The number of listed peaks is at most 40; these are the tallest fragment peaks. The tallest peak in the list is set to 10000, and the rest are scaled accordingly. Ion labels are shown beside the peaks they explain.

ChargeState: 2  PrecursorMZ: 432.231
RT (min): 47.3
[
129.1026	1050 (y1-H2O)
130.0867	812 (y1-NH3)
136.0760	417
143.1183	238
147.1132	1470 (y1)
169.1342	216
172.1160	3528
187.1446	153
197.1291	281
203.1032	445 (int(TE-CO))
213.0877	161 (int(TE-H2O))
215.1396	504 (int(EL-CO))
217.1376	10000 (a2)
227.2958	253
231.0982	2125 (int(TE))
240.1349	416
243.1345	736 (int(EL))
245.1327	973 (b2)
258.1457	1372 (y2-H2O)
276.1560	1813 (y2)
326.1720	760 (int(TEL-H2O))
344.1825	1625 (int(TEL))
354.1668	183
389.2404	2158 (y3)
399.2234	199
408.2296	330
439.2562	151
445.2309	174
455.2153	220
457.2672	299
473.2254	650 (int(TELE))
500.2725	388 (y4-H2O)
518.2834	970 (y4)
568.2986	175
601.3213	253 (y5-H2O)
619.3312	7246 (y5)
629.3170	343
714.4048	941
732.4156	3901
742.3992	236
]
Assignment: IMTELEK (60%) or MITELEK (35%)
Two adjacent residues could be the other way round.
Neutral mass: 862.447 Da

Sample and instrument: The sample derives from Arabidopsis thaliana. Experimental condition: strain: Col-0; material: seedlings, 7-day-old; extract: streptavidin pull-down of biotinylated proteins, on-bead trypsin digest. Cleaved with trypsin. Spectra from Orbitrap Exploris 480, fragmentation method HCD.